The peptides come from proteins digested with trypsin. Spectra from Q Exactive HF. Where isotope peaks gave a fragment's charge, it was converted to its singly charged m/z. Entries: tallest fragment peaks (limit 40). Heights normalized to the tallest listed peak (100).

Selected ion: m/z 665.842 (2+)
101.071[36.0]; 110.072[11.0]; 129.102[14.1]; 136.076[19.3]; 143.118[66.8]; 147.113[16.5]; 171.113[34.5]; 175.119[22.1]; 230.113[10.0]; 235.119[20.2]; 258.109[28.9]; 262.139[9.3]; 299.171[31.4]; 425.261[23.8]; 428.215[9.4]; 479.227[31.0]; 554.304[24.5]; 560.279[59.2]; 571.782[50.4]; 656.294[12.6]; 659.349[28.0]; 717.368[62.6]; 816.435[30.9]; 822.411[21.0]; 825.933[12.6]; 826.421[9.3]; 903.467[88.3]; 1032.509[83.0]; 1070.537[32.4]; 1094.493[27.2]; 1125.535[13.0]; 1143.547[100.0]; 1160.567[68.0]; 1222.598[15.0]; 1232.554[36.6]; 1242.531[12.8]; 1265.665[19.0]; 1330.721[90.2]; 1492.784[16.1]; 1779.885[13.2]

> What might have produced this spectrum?
AVQESVYEHIR
Confidence in the match: 99%

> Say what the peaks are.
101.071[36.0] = Q immonium; 110.072[11.0] = H immonium; 129.102[14.1] = none; 136.076[19.3] = Y immonium; 143.118[66.8] = a2; 147.113[16.5] = none; 171.113[34.5] = b2; 175.119[22.1] = y1; 230.113[10.0] = int. QE-28; 235.119[20.2] = none; 258.109[28.9] = int. QE; 262.139[9.3] = none; 299.171[31.4] = b3; 425.261[23.8] = y3; 428.215[9.4] = b4; 479.227[31.0] = none; 554.304[24.5] = y4; 560.279[59.2] = none; 571.782[50.4] = y9-18^2+; 656.294[12.6] = none; 659.349[28.0] = none; 717.368[62.6] = y5; 816.435[30.9] = y6; 822.411[21.0] = none; 825.933[12.6] = none; 826.421[9.3] = none; 903.467[88.3] = y7; 1032.509[83.0] = y8; 1070.537[32.4] = none; 1094.493[27.2] = none; 1125.535[13.0] = none; 1143.547[100.0] = y9-17; 1160.567[68.0] = y9; 1222.598[15.0] = none; 1232.554[36.6] = none; 1242.531[12.8] = none; 1265.665[19.0] = none; 1330.721[90.2] = none; 1492.784[16.1] = none; 1779.885[13.2] = none

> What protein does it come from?
Probable transcriptional regulator SLK2 (SLK2, Q94BP0), residues 414 to 424; number of other genes with the same peptide: 1.

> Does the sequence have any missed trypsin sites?
None present.